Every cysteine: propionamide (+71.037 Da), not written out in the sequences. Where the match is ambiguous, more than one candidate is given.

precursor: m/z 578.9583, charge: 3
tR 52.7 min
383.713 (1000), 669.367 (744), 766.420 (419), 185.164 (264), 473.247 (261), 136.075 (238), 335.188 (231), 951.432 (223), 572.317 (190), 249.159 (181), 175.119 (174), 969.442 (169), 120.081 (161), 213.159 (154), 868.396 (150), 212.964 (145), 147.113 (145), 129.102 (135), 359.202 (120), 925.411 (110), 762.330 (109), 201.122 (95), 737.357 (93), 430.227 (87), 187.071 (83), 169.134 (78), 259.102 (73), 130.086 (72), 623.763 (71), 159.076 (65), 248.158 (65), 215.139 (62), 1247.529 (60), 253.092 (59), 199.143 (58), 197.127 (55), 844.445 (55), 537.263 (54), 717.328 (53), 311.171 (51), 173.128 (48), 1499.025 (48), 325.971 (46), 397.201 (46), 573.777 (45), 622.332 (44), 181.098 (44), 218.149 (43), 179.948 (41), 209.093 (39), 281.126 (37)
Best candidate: SGNLLHDMTPPVNPSR (prob. 99%)
Mods: none | Intensity explained: 58% | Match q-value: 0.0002 | Protein: Calnexin (CANX, A7Z066) | Neutral mass: 1733.853 Da
Peak assignments:
y7^2: 383.713
y6: 669.367
y7: 766.420
y4: 473.247
y6^2: 335.188
b9-18: 951.432
y5: 572.317
y1: 175.119
b9: 969.442
b8: 868.396
y3: 359.202
b7: 737.357
int(PV-28): 169.134
b3: 259.102
int(HD): 253.092
int(PV): 197.127
int(PVN): 311.171
b6: 622.332

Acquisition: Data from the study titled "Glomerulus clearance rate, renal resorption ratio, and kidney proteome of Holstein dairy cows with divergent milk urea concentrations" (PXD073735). Species of origin: Bos taurus. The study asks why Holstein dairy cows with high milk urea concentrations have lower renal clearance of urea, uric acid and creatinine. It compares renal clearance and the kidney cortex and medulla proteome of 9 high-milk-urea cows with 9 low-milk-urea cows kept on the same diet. The proteins were cleaved with trypsin. The experiment used Q Exactive HF as its mass spectrometer.